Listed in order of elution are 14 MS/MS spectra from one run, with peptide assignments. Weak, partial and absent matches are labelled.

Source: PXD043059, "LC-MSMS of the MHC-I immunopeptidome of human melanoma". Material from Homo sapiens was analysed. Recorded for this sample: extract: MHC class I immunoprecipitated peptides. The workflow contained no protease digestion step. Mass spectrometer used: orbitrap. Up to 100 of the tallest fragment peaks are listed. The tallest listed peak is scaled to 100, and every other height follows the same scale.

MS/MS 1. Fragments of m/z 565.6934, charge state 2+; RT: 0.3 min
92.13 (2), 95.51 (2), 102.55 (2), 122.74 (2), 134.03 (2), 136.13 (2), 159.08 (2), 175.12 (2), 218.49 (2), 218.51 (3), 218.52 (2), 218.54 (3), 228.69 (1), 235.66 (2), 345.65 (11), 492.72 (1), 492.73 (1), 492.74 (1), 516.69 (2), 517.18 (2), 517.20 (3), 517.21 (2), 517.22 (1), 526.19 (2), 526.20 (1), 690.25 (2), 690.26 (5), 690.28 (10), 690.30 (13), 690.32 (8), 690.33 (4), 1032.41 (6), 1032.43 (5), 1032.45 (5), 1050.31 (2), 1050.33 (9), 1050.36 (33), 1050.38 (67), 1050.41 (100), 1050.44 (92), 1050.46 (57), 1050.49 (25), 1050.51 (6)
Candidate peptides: no reliable match

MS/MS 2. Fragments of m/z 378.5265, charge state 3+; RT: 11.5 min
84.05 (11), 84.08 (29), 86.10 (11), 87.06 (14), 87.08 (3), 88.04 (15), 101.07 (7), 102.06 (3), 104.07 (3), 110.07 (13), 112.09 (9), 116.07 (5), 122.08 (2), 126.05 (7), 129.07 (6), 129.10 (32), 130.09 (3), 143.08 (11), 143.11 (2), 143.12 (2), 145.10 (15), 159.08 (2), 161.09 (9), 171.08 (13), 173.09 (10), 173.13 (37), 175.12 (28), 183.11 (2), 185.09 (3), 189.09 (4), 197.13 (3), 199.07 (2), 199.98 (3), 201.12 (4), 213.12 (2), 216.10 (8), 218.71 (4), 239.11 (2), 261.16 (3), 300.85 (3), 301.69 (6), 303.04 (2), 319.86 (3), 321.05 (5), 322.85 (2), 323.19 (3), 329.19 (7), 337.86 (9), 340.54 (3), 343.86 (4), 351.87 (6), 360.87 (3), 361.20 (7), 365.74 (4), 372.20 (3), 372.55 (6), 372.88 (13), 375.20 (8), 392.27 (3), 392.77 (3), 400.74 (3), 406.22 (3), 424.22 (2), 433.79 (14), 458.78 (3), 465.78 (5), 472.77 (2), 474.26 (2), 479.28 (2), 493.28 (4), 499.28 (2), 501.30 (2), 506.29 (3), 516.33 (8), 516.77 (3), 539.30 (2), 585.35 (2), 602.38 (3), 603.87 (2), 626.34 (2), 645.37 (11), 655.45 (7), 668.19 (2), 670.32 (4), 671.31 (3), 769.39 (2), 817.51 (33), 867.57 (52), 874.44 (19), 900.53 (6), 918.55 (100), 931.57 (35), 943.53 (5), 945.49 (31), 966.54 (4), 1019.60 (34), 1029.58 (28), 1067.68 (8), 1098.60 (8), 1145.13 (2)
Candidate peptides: unidentified

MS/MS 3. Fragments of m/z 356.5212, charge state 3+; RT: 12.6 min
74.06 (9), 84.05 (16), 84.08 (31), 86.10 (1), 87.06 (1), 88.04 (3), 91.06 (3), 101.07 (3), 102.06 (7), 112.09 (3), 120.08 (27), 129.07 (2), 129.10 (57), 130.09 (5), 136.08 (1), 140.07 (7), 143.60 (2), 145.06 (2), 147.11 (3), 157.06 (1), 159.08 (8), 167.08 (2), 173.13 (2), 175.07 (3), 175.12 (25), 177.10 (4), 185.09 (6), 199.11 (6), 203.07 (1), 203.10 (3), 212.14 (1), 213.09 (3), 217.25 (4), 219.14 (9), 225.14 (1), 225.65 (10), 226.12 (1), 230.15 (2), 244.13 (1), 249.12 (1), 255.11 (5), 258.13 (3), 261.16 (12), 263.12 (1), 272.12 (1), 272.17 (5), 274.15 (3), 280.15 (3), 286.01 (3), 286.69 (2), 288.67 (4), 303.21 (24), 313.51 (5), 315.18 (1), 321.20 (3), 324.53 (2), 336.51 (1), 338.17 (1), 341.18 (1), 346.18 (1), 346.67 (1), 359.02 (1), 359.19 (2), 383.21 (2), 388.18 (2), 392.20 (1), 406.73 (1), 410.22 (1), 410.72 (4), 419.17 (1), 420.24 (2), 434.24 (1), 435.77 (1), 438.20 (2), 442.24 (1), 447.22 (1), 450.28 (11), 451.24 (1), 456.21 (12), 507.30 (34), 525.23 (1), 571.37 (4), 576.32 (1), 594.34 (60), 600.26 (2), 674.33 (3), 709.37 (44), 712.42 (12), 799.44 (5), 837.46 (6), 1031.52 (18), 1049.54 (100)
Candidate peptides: unidentified

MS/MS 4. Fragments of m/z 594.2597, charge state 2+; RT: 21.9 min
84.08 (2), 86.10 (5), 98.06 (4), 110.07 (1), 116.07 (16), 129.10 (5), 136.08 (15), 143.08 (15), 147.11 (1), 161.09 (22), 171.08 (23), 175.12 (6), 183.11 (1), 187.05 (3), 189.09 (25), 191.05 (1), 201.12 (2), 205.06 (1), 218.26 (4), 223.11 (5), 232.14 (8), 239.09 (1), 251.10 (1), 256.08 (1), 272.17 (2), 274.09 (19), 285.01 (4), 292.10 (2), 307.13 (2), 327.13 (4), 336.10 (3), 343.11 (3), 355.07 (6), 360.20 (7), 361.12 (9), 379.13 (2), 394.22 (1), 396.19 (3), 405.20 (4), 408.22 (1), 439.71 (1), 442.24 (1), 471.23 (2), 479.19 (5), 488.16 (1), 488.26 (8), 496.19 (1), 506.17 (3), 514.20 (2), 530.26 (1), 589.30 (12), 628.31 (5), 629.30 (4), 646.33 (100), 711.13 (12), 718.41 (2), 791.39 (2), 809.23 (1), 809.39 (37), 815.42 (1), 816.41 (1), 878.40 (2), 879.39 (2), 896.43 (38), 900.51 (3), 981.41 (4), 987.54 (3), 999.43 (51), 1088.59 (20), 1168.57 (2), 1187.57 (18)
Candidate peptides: no peptide assigned

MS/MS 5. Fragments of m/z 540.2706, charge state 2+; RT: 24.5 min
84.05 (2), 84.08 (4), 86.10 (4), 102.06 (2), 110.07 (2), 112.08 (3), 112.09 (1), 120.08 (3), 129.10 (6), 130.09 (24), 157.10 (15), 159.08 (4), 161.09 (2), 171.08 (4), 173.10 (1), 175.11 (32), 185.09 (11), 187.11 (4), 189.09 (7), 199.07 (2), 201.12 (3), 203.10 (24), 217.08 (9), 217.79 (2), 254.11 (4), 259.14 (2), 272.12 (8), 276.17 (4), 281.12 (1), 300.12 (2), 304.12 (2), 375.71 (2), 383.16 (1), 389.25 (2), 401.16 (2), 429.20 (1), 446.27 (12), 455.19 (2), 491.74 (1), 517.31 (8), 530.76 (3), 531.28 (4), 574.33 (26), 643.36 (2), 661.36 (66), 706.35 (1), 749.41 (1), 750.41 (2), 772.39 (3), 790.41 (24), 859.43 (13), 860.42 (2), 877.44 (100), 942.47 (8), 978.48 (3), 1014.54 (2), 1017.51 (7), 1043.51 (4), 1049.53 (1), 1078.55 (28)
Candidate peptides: none found

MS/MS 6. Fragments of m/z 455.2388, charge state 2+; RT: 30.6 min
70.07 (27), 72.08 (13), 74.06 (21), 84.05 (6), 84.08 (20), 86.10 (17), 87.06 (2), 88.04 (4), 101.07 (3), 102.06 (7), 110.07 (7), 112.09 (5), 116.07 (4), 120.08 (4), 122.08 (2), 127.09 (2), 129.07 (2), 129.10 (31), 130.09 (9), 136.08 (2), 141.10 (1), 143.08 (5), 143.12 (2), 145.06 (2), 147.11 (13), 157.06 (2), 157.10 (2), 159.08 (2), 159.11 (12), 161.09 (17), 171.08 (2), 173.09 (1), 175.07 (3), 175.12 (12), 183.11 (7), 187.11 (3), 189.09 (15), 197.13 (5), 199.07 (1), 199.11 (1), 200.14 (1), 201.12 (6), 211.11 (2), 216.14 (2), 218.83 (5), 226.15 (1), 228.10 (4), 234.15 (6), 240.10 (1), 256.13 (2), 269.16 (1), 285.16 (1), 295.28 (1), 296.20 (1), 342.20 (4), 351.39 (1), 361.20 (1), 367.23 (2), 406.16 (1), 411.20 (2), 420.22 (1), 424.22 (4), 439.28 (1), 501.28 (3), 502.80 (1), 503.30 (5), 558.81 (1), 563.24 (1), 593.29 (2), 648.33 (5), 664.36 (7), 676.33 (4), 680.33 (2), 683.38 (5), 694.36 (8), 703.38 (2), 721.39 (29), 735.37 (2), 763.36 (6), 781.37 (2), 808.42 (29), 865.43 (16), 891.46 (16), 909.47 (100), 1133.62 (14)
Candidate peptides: none found

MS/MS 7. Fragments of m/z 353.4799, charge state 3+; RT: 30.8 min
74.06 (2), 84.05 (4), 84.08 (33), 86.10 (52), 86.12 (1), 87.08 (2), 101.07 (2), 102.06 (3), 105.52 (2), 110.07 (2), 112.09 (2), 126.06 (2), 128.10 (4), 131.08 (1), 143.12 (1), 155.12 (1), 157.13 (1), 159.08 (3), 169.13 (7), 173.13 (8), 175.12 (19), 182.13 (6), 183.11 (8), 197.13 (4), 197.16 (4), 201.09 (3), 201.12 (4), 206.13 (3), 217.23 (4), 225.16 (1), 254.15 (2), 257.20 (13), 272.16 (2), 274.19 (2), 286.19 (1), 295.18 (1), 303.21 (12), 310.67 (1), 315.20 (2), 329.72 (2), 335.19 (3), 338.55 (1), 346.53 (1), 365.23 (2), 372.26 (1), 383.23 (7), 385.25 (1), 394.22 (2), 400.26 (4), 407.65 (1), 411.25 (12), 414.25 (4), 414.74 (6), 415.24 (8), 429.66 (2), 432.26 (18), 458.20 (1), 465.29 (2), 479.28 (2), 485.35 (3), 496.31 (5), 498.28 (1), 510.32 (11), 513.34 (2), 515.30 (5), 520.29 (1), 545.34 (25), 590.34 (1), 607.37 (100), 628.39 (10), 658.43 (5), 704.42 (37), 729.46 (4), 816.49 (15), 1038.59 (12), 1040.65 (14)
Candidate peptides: unassigned
Several fragments fit a peptide of similar m/z: KISAIIEKR (3+, m/z 353.23): y(1) 175.12; y(2) 303.21; b(4) 400.26; y(3) 432.26; b(5) 513.34; y(4) 545.34; y(5) 658.43; y(6) 729.46; y(7) 816.49

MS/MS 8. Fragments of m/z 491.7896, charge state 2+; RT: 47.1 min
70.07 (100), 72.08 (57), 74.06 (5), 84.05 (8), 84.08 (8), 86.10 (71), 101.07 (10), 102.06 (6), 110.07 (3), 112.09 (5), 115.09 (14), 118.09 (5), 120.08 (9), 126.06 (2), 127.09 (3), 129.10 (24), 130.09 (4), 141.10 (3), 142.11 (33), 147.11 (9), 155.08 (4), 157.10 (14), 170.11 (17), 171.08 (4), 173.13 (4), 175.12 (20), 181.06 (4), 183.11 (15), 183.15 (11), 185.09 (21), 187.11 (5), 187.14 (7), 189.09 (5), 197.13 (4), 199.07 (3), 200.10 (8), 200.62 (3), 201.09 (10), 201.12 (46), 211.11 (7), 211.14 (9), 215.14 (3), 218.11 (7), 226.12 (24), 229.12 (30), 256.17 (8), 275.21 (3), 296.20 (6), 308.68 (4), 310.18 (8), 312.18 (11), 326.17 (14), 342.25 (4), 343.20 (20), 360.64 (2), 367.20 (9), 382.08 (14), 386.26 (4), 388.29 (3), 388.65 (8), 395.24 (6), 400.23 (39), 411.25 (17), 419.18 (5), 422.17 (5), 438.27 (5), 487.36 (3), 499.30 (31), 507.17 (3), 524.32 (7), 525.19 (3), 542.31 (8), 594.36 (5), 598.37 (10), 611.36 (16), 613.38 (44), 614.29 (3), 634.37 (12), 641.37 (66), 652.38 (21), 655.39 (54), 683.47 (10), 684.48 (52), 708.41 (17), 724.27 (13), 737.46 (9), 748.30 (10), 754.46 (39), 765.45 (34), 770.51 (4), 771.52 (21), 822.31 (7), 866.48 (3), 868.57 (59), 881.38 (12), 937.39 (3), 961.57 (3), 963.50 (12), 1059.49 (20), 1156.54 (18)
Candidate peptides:
1) DLVGVRPNL (0.80)
Ions assigned: y(3) 343.20; y(4) 499.30; y(5) 598.37; y(6) 655.39; y(7) 754.46; b(2) 229.12; y(3)-17 326.17; b(2)-18 211.11; b(3)-18 310.18; b(4)-18 367.20; b(6)-17^2 312.18; a(2) 201.12; internal VGV 256.17; Imm-P 70.07; Imm-V 72.08; Imm-L/I 86.10; Imm-R-17 112.09

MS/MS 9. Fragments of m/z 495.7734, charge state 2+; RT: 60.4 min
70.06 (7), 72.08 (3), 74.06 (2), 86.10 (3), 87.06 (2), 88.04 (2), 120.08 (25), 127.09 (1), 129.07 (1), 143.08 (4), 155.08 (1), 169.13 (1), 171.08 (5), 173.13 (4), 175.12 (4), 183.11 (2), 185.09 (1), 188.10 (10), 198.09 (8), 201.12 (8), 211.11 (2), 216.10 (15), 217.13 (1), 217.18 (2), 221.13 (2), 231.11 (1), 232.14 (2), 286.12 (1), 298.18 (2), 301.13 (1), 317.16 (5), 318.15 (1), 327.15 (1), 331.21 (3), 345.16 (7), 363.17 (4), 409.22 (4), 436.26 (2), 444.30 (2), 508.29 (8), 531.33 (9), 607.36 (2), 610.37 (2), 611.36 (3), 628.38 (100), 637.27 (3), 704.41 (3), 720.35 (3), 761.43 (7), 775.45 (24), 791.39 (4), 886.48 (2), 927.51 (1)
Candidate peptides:
1) TNFLSVPGR (0.45)
Ions assigned: y(1) 175.12; y(2) 232.14; y(6) 628.38; y(7) 775.45; b(2) 216.10; b(3) 363.17; y(6)-18 610.37; y(6)-17 611.36; b(2)-18 198.09; b(3)-18 345.16; a(1) 74.06; a(2) 188.10; internal PG-28 127.09; internal PG 155.08; internal LS-28 173.13; internal LS-18 183.11; internal LS 201.12; Imm-P 70.06; Imm-V 72.08; Imm-L/I 86.10; Imm-N 87.06; Imm-F 120.08

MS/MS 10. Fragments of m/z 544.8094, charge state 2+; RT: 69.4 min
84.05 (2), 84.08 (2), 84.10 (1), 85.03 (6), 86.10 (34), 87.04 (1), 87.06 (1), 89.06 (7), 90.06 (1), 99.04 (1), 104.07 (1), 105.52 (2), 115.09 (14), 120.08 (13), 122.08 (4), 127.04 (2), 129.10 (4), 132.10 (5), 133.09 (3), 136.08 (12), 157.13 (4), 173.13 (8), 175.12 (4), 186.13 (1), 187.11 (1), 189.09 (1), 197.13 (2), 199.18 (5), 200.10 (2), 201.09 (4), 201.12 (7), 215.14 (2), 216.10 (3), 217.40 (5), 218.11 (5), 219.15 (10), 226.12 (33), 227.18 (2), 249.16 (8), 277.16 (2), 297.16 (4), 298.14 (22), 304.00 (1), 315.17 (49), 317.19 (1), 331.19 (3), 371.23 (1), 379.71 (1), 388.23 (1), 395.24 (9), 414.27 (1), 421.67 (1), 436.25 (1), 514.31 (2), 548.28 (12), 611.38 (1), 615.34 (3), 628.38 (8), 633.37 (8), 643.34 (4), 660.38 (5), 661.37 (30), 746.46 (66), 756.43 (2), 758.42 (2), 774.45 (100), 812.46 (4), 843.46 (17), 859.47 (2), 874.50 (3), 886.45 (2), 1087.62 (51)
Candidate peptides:
1) YLDRLIPQA (0.80)
Ions assigned: y(1) 90.06; y(2) 218.11; y(3) 315.17; y(7) 812.46; b(2) 277.16; b(4) 548.28; b(5) 661.37; b(5)^2 331.19; b(6) 774.45; b(7)^2 436.25; y(2)-18 200.10; y(2)-17 201.09; y(3)-18 297.16; y(3)-17 298.14; a(2) 249.16; a(5) 633.37; a(6) 746.46; internal LI-28 199.18; internal PQ 226.12; internal LI 227.18; Imm-Q-17 84.05; Imm-L/I 86.10; Imm-Y 136.08

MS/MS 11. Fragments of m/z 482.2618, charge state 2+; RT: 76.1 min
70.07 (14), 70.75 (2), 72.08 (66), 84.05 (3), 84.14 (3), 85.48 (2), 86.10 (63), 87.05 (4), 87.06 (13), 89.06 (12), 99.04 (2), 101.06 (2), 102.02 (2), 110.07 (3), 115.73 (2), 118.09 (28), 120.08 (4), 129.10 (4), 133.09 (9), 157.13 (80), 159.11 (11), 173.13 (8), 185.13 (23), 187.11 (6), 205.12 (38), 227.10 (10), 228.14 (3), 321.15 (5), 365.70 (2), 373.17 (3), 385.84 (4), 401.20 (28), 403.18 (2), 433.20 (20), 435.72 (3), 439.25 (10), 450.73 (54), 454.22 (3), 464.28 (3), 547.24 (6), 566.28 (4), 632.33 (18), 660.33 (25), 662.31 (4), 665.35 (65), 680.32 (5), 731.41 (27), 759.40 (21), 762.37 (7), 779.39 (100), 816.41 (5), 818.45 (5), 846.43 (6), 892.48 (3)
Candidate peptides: not identified

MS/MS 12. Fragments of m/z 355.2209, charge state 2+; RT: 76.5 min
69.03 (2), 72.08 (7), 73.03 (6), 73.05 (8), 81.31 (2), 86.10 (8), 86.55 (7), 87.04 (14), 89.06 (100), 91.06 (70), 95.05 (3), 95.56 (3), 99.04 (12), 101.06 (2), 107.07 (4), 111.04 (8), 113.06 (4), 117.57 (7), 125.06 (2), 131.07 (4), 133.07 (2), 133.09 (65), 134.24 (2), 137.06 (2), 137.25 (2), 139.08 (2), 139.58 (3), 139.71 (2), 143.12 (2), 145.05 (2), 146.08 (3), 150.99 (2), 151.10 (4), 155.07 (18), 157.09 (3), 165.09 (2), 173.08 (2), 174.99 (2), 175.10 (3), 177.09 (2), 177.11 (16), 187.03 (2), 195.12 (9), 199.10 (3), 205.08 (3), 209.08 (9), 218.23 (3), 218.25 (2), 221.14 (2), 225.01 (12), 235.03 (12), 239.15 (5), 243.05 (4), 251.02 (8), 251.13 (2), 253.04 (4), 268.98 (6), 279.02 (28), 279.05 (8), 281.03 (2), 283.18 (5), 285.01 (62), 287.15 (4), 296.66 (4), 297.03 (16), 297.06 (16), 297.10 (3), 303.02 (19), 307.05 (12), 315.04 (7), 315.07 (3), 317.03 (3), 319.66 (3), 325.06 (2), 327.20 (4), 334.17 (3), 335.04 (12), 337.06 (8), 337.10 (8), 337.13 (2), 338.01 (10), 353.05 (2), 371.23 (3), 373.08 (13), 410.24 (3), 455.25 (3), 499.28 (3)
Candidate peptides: not identified

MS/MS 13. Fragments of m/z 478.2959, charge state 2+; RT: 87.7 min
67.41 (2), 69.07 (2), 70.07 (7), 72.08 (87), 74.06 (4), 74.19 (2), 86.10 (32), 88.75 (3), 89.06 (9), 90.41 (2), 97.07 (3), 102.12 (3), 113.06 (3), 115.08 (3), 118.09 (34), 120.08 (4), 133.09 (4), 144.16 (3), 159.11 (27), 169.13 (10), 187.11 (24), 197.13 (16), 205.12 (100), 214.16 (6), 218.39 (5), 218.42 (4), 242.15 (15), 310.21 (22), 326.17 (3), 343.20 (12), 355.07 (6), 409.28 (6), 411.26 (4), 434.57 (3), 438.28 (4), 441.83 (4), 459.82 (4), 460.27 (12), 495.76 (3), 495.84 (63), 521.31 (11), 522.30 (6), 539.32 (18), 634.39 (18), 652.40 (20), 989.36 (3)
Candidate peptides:
1) QLTPVLVSV (0.90)
Mass error: +2.4 ppm
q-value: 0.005
Species: Homo sapiens
Ions assigned: y(1) 118.09; y(2) 205.12; b(2) 242.15; b(3) 343.20; b(5) 539.32; b(6) 652.40; y(2)-18 187.11; b(3)-17 326.17; b(5)-18 521.31; b(5)-17 522.30; b(6)-18 634.39; a(2) 214.16; internal PV-28 169.13; internal PV 197.13; internal PVL 310.21; internal PVLV 409.28; internal LTPV 411.26; Imm-P 70.07; Imm-V 72.08; Imm-T 74.06; Imm-L/I 86.10

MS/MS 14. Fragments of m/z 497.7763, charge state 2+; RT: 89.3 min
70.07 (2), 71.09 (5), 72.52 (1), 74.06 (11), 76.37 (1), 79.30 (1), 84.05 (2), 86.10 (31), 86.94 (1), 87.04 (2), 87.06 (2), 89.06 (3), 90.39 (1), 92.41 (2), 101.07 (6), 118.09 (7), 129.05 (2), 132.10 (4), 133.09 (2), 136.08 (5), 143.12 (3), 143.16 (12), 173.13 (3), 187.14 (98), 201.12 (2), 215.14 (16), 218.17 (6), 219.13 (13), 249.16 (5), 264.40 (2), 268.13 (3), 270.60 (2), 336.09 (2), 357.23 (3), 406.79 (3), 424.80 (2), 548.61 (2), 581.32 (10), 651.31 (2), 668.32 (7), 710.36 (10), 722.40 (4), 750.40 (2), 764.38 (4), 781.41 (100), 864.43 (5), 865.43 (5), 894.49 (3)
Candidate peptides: unidentified